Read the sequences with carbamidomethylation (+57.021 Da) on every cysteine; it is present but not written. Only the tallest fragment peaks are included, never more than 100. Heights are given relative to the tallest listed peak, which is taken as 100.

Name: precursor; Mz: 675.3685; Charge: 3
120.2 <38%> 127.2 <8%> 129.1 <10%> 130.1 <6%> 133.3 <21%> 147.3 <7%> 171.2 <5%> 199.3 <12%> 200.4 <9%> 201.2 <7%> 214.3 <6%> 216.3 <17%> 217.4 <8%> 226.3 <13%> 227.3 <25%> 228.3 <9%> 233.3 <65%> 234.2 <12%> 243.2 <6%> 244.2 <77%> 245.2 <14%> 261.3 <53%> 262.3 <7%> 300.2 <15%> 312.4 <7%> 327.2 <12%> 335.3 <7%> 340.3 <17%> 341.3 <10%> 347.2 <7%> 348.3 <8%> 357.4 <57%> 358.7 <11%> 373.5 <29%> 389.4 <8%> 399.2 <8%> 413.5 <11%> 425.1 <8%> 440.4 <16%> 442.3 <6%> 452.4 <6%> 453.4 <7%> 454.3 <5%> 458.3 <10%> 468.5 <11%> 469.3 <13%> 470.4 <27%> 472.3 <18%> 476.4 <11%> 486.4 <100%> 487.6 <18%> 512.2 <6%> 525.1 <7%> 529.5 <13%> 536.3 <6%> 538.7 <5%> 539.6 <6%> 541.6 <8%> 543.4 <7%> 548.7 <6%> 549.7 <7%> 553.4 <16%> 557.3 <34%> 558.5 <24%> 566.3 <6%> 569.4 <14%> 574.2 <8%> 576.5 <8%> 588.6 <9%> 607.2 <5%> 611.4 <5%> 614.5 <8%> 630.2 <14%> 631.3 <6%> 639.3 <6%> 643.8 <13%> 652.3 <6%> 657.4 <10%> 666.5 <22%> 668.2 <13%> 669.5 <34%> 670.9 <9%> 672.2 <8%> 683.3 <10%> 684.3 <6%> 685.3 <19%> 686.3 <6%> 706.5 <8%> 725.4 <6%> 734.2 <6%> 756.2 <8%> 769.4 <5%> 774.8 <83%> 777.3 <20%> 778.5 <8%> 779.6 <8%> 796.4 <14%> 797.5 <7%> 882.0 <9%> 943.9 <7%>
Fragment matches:
y1 +K 147.3
y2 +N 261.3
y3 +Q 389.4
y4 +P 486.4
y5 +A 557.3
y6 +Q 685.3
y8^2+ +EE 472.3
y10^2+ +LK[+43.0058] 614.5
b2 +DQ 244.2
b3 +L 357.4
b4 +I 470.4
b5 +V 569.4
y1-H2O 129.1
y4-NH3 469.3
y7-H2O 796.4
b3-NH3 340.3
b4-H2O 452.4
b6-H2O 666.5
p-H2O^3+ 669.5
y6 13C 686.3
Top hit: DQLIVDLLK[+43.0058]EEQAPQNK, probability 0.85
Chemical formula: C87H146N24O31; Calculated mass: 2023.0586 Da; Mass error: +12.4 ppm; Explained intensity: 37%; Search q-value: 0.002; Order not shown by the fragments: D1-Q2, D6-L7, L8-K9

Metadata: Species of origin: Mus musculus. Retinas lysed in 8 M urea buffer with sonication, FASP digestion (DTT/iodoacetamide, trypsin), C18 desalting; label-free LC-MS/MS on Orbitrap Fusion Lumos in data-dependent acquisition mode, MaxQuant/MaxLFQ quantification. Protease used: trypsin. For these measurements the instrument was Orbitrap Fusion Lumos and fragmentation was done by HCD. Fragments were measured at unit resolution, so match them within 0.5 m/z.